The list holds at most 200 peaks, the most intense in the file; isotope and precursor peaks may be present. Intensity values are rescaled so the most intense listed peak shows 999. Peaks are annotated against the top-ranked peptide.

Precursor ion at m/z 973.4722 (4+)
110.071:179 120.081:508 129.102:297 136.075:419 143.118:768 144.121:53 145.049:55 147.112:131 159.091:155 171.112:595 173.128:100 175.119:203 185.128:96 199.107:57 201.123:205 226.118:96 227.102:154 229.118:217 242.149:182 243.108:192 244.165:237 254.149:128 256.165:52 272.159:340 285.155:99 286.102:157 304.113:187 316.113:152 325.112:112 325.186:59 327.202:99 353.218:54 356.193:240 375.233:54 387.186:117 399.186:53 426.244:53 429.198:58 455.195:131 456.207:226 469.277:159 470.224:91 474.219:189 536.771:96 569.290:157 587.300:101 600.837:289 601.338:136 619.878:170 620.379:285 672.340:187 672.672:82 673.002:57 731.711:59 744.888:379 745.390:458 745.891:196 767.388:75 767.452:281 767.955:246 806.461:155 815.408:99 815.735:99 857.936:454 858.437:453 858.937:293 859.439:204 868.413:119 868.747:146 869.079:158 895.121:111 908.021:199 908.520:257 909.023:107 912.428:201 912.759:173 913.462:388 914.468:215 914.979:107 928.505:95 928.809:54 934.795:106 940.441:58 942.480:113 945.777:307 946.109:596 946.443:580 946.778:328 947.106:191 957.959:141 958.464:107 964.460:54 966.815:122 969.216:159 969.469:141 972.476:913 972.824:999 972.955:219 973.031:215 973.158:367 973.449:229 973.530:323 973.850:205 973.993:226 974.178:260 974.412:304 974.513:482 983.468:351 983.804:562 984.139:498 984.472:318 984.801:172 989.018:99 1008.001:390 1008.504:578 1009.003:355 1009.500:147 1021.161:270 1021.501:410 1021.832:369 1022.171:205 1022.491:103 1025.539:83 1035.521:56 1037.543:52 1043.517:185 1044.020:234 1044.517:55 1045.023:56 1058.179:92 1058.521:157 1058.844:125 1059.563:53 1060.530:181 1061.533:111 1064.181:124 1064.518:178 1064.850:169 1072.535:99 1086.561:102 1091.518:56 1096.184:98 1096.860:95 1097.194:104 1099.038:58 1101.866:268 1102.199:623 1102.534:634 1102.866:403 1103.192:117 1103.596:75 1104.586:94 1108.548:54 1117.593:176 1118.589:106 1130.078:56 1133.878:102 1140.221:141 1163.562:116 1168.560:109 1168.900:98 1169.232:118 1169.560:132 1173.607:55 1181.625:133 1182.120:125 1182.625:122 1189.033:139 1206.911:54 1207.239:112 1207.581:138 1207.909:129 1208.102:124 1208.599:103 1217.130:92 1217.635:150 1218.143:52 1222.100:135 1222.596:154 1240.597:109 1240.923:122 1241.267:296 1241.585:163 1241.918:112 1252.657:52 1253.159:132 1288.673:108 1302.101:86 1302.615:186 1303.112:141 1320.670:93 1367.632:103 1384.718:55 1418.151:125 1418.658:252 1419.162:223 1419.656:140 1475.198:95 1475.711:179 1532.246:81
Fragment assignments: 143.118 [a2]; 1102.534 [y28^3 iso2]; 1102.199 [y28^3 iso1]; 946.109 [y24^3 iso1]; 171.112 [b2]; 946.443 [y24^3 iso2]; 1008.504 [y17^2 iso1]; 983.804 [y25^3 iso1]; 984.139 [y25^3 iso2]; 857.936 [y14-H2O^2]; 858.437 [y14-H2O^2 iso1]; 1021.501 [y26^3 iso1]; 1102.866 [y28^3 iso3]; 1008.001 [y17^2]; 1021.832 [y26^3 iso2]; 1009.003 [y17^2 iso2]; 983.468 [y25^3]; 272.159 [b3]; 946.778 [y24^3 iso3]; 984.472 [y25^3 iso3]; 945.777 [y24^3]; 1241.267 [y32^3 iso2]; 858.937 [y14-H2O^2 iso2]; 600.837 [y10^2]; 1021.161 [y26^3]; 1101.866 [y28^3]; 1418.658 [y24^2 iso1]; 356.193 [int. INQ]; 244.165 [a3]; 1044.020 [y18^2 iso1]; 456.207 [b5-H2O]; 1419.162 [y24^2 iso2]; 1022.171 [y26^3 iso3]; 859.439 [y14-H2O^2 iso3]; 175.119 [y1]; 474.219 [b5]; 304.113 [int. TDS]; 672.340 [y17^3]; 1043.517 [y18^2]; 469.277 [int. INQL]; 869.079 [y22^3 iso2]; 569.290 [b6-H2O]; 286.102 [int. TDS-H2O]; 1222.596 [y21^2 iso1]; 1009.500 [y17^2 iso3]; 868.747 [y22^3 iso1]; 1419.656 [y24^2 iso3]; 1207.581 [y31^3 iso2]; 601.338 [y10^2 iso1]; 1222.100 [y21^2]; 1169.560 [y30^3 iso3]; 1207.909 [y31^3 iso3]; 254.149 [b3-H2O]; 1418.151 [y24^2]; 1240.923 [y32^3 iso1]; 868.413 [y22^3]; 1169.232 [y30^3 iso2]; 387.186 [b4]; 942.480 [b9]; 1207.239 [y31^3 iso1]; 1168.560 [y30^3]; 1240.597 [y32^3]; 1367.632 [y23^2]; 587.300 [b6]; 1168.900 [y30^3 iso1]; 226.118 [int. APG]; 1302.101 [y22^2]; 672.672 [y17^3 iso1]; 1099.038 [y19-NH3^2]; 673.002 [y17^3 iso2]; 1045.023 [y18^2 iso3]; 1044.517 [y18^2 iso2]; 375.233 [y3]; 1206.911 [y31^3]; 144.121 [a2 iso1]
Sequence: AVTDSINQLITMC[Carbamidomethyl]TQQAPGQKEC[Carbamidomethyl]DNALRELETVR via the M+1 peak, 25%; AVTDSIN[Deamidated]QLITMC[Carbamidomethyl]TQQAPGQKEC[Carbamidomethyl]DNALRELETVR, 20%; AVTDSINQ[Deamidated]LITMC[Carbamidomethyl]TQQAPGQKEC[Carbamidomethyl]DNALRELETVR, 15%; AVTDSINQLITMC[Carbamidomethyl]TQ[Deamidated]QAPGQKEC[Carbamidomethyl]DNALRELETVR, 15%; other, 25%

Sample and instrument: The sample under study is from Homo sapiens. The digesting enzyme was trypsin. Fragmentation type: HCD.